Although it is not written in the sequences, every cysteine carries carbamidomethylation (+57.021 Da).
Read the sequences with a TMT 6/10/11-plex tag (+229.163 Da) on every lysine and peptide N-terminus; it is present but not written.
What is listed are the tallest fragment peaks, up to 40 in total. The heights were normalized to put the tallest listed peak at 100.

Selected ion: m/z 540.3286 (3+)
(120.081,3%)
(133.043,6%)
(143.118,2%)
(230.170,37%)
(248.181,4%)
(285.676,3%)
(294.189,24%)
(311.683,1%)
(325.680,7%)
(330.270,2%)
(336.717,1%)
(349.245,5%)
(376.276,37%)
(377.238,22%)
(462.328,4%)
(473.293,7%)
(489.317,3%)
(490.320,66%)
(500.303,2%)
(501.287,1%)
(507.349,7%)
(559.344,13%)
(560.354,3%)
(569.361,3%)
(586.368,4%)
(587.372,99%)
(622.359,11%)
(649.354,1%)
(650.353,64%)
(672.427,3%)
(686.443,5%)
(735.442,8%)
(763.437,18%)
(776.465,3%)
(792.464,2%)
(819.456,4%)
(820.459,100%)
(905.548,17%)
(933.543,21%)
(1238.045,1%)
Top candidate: FLCIGLVPNK - 99%
PTMs: only the fixed ones
Intensity explained: 90%
Backbone bonds with an ion: 8 of 9
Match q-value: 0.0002
Protein: Caspase-10 (CASP10, Q92851)
Ions assigned: {"820.46": "b5", "587.37": "y3", "490.32": "b2", "650.35": "b3", "230.17": "cleaved tag", "376.28": "y1", "294.19": "y3++", "377.24": "b1", "933.54": "b6", "763.44": "b4", "905.55": "a6", "622.36": "a3", "735.44": "a4", "473.29": "y2-NH3", "133.04": "C(cam) immonium", "349.25": "a1", "686.44": "y4", "462.33": "a2", "285.68": "y3-NH3++", "120.08": "F immonium", "569.36": "y3-H2O", "792.46": "a5"}

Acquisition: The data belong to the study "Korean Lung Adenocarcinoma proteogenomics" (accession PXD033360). Species: Homo sapiens. Recorded for this sample: material: lung tissue; clinical group: never-smoker lung adenocarcinoma without EGFR or ALK alteration; extract: tryptic peptides, high-pH reversed-phase fraction, global proteome; fraction: 10. Cleaved with trypsin. Fragmentation by HCD; spectra measured on Q Exactive.